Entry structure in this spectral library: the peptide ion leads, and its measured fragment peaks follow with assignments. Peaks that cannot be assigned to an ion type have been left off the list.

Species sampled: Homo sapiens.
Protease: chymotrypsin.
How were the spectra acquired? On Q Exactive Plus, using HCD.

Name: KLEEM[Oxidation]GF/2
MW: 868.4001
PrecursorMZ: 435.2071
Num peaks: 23
120.081 100 immonium F
166.086 61 y1
205.064 5 internal-M[Oxidation]G
223.107 34 y2
242.186 6 b2
259.072 5 internal-EM[Oxidation]-H2O
277.086 5 internal-EM[Oxidation]
315.151 7 b5-H2O(2+)
324.156 14 b5(2+)
353.220 5 b3-H2O
370.142 4 y3
371.231 8 b3
388.116 10 internal-EEM[Oxidation]-H2O
403.206 22 parent-CH4SO(2+)
406.126 6 internal-EEM[Oxidation]
482.262 5 b4-H2O
500.270 17 b4
583.308 22 b5-CH4SO
640.328 13 b6-CH4SO
647.303 6 b5
677.314 12 y6-CH4SO
686.320 5 b6-H2O
704.327 16 b6
Estimated probability: 0.99

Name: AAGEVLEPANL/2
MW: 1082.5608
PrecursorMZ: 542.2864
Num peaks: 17
102.055 19 immonium E
115.087 30 a2
132.102 55 y1
143.081 31 b2
200.102 20 b3
229.118 45 y2-NH3
246.145 61 y2
258.108 19 internal-AGE
283.139 56 internal-PAN
286.139 35 internal-GEV
301.152 18 a4
329.145 39 b4
357.175 22 internal-AGEV
397.209 37 y4-NH3
414.234 100 y4
428.213 24 b5
670.340 41 b7
Estimated probability: 0.99

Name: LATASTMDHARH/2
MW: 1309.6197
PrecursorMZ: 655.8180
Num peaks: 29
110.072 30 immonium H
145.097 15 internal-AT-CO
155.082 6 internal-AT-H2O
156.077 40 y1
157.134 29 a2
173.092 15 internal-AT
185.129 51 b2
268.166 25 b3-H2O
286.177 31 b3
312.179 10 y2
339.202 14 b4-H2O
365.203 7 y3-H2O
383.215 33 y3
468.708 11 y8-H2O(2+)
477.713 26 y8(2+)
513.230 10 y9(2+)
520.274 100 y4
554.749 14 y10-H2O(2+)
563.756 28 y10(2+)
590.274 8 y11-H2O(2+)
599.278 12 y11(2+)
635.302 47 y5
646.811 17 parent-H2O(2+)
647.313 18 parent-NH3(2+)
766.339 32 y6
867.387 35 y7
954.421 53 y8
1025.460 28 y9
1126.503 25 y10
Estimated probability: 0.99

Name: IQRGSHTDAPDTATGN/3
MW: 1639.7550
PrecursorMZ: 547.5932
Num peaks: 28
110.072 8 immonium H
133.061 100 y1
159.077 10 internal-TG
173.056 65 y2-NH3
190.082 51 y2
213.087 10 internal-PD
274.104 7 y3-NH3
291.130 21 y3
296.124 21 internal-PDT-H2O
314.134 13 internal-PDT
385.173 9 internal-TDAP
439.217 6 b8-H2O(2+)
448.223 28 b8(2+)
474.737 7 b9-H2O(2+)
483.741 41 b9(2+)
532.270 8 b10(2+)
541.584 11 parent-H2O(3+)
541.912 17 parent-NH3(3+)
580.777 11 b11-H2O(2+)
589.782 52 b11(2+)
631.300 62 b12-H2O(2+)
640.306 40 b12(2+)
666.819 26 b13-H2O(2+)
675.823 20 b13(2+)
679.366 14 b6
717.342 14 b14-H2O(2+)
895.438 33 b8
966.475 43 b9
Estimated probability: 0.99